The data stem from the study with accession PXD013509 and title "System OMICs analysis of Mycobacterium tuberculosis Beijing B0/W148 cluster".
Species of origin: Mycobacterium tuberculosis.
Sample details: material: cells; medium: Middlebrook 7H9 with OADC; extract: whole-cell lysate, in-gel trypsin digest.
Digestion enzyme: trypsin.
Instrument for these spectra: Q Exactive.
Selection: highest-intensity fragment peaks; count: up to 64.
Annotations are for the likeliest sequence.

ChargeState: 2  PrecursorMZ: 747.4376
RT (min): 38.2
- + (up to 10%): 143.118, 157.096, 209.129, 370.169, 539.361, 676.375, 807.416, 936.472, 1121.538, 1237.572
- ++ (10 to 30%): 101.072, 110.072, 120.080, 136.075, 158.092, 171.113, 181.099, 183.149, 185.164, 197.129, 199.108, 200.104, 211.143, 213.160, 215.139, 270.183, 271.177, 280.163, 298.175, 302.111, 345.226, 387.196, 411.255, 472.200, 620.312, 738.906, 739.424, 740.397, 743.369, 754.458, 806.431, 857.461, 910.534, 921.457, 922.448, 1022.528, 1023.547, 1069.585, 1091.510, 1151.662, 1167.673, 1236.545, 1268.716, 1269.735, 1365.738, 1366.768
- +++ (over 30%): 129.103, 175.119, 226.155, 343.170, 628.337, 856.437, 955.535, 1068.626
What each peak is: {"175.119": "y1 +R", "387.196": "y3 +PD", "628.337": "y5 +QI", "743.369": "y6 +D", "856.437": "y7 +I", "955.535": "y8 +V", "1068.626": "y9 +L", "1167.673": "y10 +V", "1268.716": "y11 +T", "226.155": "b2 +KP", "539.361": "b5 +TVL", "158.092": "y1-NH3", "370.169": "y3-NH3", "209.129": "b2-NH3", "280.163": "PTV-H2O internal", "298.175": "PTV internal", "101.072": "imm(Q)"}
First choice: KPTVLVIDQIPDR [0.99]
Mods: none
Theoretical neutral mass: 1492.8613 Da
Matched intensity: 37%
Protein match: Acyl-AMP synthetase (fadD31, A0A0E7Z9C5)
Location: 168-180
Residues whose order the peaks leave open: K1-P2, Q9-I10, P11-D12